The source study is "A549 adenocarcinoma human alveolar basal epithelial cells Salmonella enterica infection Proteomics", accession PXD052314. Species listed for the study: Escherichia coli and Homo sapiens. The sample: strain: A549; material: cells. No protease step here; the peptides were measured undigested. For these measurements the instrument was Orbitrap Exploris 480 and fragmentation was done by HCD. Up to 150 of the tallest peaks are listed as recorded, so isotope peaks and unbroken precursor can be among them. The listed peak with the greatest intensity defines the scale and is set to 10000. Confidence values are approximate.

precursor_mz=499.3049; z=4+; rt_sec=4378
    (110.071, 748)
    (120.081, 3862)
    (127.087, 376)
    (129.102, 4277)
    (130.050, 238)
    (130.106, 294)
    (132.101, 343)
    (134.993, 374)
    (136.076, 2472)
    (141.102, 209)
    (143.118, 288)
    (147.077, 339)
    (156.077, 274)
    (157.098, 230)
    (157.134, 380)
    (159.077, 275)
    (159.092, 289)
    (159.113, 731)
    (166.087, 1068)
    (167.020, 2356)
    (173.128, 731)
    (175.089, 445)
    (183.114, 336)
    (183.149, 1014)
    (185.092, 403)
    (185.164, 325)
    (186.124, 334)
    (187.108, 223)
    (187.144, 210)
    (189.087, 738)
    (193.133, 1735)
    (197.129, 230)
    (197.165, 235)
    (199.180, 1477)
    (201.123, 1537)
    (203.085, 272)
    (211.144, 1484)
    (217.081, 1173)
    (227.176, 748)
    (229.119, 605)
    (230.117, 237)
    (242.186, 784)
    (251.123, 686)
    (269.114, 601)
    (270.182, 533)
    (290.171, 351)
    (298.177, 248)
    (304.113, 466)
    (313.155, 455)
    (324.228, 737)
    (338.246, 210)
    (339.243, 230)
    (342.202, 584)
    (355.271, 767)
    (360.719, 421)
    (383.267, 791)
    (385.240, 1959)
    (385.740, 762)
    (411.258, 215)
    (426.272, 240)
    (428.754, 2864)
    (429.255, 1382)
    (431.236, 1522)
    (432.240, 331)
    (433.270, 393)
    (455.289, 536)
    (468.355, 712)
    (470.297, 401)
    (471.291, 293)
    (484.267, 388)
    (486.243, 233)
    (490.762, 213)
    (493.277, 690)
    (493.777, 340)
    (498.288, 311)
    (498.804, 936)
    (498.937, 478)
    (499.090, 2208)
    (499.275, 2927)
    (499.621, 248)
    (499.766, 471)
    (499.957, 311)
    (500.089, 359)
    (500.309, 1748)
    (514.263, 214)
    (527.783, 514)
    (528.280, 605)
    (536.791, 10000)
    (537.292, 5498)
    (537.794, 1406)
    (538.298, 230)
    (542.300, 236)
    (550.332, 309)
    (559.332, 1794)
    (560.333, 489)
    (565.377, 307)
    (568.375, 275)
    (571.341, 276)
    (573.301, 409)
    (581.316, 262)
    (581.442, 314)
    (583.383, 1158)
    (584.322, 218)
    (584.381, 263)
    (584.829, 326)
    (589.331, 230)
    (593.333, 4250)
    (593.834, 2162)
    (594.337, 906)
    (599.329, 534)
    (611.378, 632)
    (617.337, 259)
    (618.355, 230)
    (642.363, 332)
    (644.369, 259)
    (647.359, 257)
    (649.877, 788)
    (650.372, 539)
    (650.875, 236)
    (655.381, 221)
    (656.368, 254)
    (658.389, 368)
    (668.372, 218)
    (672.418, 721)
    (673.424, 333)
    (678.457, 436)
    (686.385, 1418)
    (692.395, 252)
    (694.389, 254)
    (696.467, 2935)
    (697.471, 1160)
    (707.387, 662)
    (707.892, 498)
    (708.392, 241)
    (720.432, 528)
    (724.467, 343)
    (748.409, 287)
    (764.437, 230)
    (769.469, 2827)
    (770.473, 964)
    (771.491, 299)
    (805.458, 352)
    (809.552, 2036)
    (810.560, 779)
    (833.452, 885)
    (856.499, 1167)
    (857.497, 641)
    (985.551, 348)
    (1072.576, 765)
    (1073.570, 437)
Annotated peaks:
m/z 147.077: y1+
m/z 431.236: y4+
m/z 559.332: y5+
m/z 672.418: y6+
m/z 769.469: y7+
m/z 385.240: y7++
m/z 856.499: y8+
m/z 428.754: y8++
m/z 985.551: y9+
m/z 493.277: y9++
m/z 1072.576: y10+
m/z 536.791: y10++
m/z 593.333: y11++
m/z 649.877: y12++
m/z 707.387: y13++
m/z 242.186: b2+
m/z 355.271: b3+
m/z 468.355: b4+
m/z 581.442: b5+
m/z 696.467: b6+
m/z 809.552: b7+
m/z 130.050: y1-NH3+
m/z 542.300: y5-NH3+
m/z 484.267: y9-H2O++
m/z 527.783: y10-H2O++
m/z 528.280: y10-NH3++
m/z 584.322: y11-H2O++
m/z 338.246: b3-NH3+
m/z 678.457: b6-H2O+
m/z 157.098: int. SP-CO
m/z 173.128: int. IS-CO
m/z 183.114: int. IS-H2O
m/z 183.149: int. PI-CO
m/z 185.092: int. SP
m/z 186.124: int. KG
m/z 189.087: int. SE-CO
m/z 199.180: int. II-CO
m/z 201.123: int. IS
m/z 211.144: int. PI
m/z 217.081: int. SE
m/z 227.176: int. II
m/z 229.119: int. LD
m/z 298.177: int. SPI
m/z 304.113: int. SES
m/z 342.202: int. ILD
m/z 426.272: int. SPIK
m/z 455.289: int. IILD
m/z 385.740: y7++ isotope
m/z 429.255: y8++ isotope
m/z 432.240: y4+ isotope
m/z 493.777: y9++ isotope
m/z 537.292: y10++ isotope
m/z 537.794: y10++ 2nd isotope
m/z 538.298: y10++ 3rd isotope
m/z 560.333: y5+ isotope
m/z 593.834: y11++ isotope
m/z 594.337: y11++ 2nd isotope
m/z 650.372: y12++ isotope
m/z 650.875: y12++ 2nd isotope
m/z 673.424: y6+ isotope
m/z 697.471: b6+ isotope
m/z 707.892: y13++ isotope
m/z 708.392: y13++ 2nd isotope
m/z 770.473: y7+ isotope
m/z 810.560: b7+ isotope
m/z 857.497: y8+ isotope
m/z 1073.570: y10+ isotope
Leading candidate: IKIILDLISESPIKGRAQ
Conf.: secure
PTMs: none
Chemical formula: C90H160N24O26
Explained intensity: 59%
Protein's organism: Homo sapiens
Stretches of unproven order: I1-K2, G15-A17